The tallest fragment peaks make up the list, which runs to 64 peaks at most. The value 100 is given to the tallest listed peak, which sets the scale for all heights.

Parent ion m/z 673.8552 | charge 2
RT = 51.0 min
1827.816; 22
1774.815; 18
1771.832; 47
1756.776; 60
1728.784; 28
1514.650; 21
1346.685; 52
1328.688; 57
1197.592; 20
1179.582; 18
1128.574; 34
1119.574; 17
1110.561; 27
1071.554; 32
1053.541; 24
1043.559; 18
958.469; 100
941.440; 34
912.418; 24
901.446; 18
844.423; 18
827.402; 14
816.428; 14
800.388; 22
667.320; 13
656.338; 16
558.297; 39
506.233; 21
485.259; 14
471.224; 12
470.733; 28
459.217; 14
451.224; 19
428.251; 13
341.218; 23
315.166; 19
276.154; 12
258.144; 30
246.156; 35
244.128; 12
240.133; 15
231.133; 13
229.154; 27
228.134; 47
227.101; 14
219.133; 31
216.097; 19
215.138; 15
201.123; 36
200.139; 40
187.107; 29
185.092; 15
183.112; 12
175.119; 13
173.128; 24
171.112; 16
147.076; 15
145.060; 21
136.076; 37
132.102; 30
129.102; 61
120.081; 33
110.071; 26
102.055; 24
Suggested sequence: QVSRTSGGAGGLGSL (prob. 0.99)
Molecular formula: C54H95N19O21; Calculated mass: 1345.6950 Da; Error: +0.6 ppm; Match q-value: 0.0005; Neutral mass: 1345.696 Da; Order not shown by the fragments: Q1-V2, R4-A9
Annotation:
132.10 → y1
219.13 → y2
276.15 → y3
1119.57 → y13
228.13 → b2
315.17 → b3
844.42 → b9
901.45 → b10
451.22 → b10^2+
958.47 → b11
1071.55 → b12
1128.57 → b13
201.12 → y2-18
258.14 → y3-18
428.25 → y5-18
827.40 → b9-17
941.44 → b11-17
470.73 → b11-18^2+
471.22 → b11-17^2+
1053.54 → b12-18
1110.56 → b13-18
1197.59 → b14-18
200.14 → a2
816.43 → a9
1043.56 → a12

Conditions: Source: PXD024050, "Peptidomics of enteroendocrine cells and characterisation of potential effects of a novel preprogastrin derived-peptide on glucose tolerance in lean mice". The biological source of the sample is Mus musculus. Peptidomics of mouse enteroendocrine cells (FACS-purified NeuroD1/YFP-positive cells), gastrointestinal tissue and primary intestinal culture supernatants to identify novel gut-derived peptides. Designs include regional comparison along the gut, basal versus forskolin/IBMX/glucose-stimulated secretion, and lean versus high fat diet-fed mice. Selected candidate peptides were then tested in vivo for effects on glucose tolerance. Undigested sample; no protease applied. The instrument in this experiment was Q Exactive.